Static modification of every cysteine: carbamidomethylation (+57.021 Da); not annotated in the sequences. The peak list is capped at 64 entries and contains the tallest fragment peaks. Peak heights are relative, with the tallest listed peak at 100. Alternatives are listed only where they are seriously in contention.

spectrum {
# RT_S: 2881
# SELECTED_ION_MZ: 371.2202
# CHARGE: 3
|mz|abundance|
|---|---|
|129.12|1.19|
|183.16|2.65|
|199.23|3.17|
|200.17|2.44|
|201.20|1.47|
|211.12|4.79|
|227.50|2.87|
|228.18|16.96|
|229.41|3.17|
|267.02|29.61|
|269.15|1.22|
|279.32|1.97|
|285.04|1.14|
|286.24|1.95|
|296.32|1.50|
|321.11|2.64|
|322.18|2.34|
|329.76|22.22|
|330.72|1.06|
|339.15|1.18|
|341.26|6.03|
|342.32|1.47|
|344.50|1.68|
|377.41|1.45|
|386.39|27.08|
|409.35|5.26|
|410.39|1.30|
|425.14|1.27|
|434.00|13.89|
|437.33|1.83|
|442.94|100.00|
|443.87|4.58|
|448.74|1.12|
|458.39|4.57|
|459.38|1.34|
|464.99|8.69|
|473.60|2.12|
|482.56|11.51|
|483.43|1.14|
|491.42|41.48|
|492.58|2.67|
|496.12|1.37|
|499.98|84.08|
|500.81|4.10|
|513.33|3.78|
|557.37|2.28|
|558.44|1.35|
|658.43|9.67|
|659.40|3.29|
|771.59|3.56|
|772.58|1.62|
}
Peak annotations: y4 at 458.39; y5 at 557.37; y6 at 658.43; y6^2 at 329.76; y7 at 771.59; y7^2 at 386.39; y8^2 at 442.94; y9^2 at 499.98; b2 at 228.18; b3 at 341.26; y8-H2O^2 at 434.00; b2-NH3 at 211.12; y4 iso1 at 459.38; y6 iso1 at 659.40; y7 iso1 at 772.58
Putative IDs:
1. INLLTVHSSK [very high, 99%]
Modifications: none; Chemical formula: C49H86N14O15; Calculated mass: 1110.6397 Da; Matched intensity: 65%; Cleavages seen: 6 of 9; Protein: DNA 3'-5' helicase (pcrA, Q600N7); Species: Mesomycoplasma hyopneumoniae; Neutral mass: 1110.639 Da; Stretches of unproven order: H7-K10

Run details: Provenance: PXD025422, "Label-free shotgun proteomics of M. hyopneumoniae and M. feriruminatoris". Species in the dataset: Mesomycoplasma hyopneumoniae 232 and Mycoplasma feriruminatoris. Sample conditions: strain: 232; material: cells; medium: Hayflick medium without glucose with 0.5% sodium pyruvate; time: 48 h growth. Proteolysis was carried out with trypsin. Fragmentation: CID; instrument: LTQ Orbitrap Velos. MS2 resolution: low (0.5 m/z tolerance).